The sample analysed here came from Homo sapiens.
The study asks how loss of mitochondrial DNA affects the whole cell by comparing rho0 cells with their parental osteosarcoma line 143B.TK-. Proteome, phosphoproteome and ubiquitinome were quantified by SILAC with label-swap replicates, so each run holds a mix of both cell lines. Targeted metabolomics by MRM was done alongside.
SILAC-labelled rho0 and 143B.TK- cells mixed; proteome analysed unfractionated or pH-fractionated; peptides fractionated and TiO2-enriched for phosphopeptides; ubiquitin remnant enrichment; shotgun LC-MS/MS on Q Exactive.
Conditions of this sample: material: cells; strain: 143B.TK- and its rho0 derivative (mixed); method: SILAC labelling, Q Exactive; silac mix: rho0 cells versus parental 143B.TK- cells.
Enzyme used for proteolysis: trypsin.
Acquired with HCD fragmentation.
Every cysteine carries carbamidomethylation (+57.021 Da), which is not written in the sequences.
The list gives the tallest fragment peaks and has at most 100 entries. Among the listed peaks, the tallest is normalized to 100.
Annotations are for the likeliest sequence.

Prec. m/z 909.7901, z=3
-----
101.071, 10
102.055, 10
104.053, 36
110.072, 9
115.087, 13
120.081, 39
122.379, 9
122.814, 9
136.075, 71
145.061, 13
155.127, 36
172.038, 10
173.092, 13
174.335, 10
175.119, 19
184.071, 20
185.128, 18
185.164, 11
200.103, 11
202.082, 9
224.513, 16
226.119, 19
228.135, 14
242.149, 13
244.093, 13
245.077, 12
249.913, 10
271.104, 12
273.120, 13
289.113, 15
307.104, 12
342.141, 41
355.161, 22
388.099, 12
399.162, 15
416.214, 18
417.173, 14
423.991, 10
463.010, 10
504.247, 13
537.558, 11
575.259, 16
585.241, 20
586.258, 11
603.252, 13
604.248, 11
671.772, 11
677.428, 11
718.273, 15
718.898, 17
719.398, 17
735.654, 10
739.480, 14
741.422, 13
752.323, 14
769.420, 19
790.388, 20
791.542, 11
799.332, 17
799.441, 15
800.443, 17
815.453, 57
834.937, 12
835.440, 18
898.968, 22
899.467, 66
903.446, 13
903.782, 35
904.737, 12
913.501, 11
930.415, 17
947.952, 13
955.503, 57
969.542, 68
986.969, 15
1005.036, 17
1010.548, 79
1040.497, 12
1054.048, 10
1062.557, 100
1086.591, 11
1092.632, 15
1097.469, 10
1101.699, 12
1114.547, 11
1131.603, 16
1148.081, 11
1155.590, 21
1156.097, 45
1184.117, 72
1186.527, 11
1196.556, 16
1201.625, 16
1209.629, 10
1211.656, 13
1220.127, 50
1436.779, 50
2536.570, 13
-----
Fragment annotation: 101.071 imm Q, 102.055 imm E, 104.053 imm M, 145.061 b2, 184.071 b3-H2O, 185.128 int IA, 202.082 b3, 226.119 int PQ, 228.135 int NL, 242.149 int IQ, 271.104 b4-H2O, 273.120 int GSAG, 289.113 b4, 342.141 b5-H2O, 355.161 int PQE, 399.162 b6-H2O, 416.214 y4, 417.173 b6, 575.259 a7, 585.241 b7-H2O, 603.252 b7, 718.273 b8, 718.898 y13^2, 719.398 y13^2 13C, 769.420 y14^2, 799.332 b9-H2O, 799.441 y7, 800.443 y7 13C, 834.937 y15^2, 835.440 y15^2 13C, 898.968 y16^2, 899.467 y16^2 13C, 903.446 precursor-H2O^3, 903.782 precursor-NH3^3, 930.415 b10, 955.503 y17^2, 969.542 y9, 1005.036 y18^2, 1054.048 y19-NH3^2, 1062.557 y19^2, 1155.590 y20^2, 1156.097 y20^2 13C, 1184.117 y21^2, 1211.656 y11, 1436.779 y13
Sequences that fit:
1. GSGSAGWDVIQMTPQEIAVNLRPGDK picked at isotope +1: highly likely
Modified residues: none; Molecular formula: C117H188N34O39S; Explained intensity: 55%; Bonds covered: 16 of 25; Protein: Integrin beta-5 (ITGB5, P18084); Observed mass: 2726.348 Da (M+1 peak)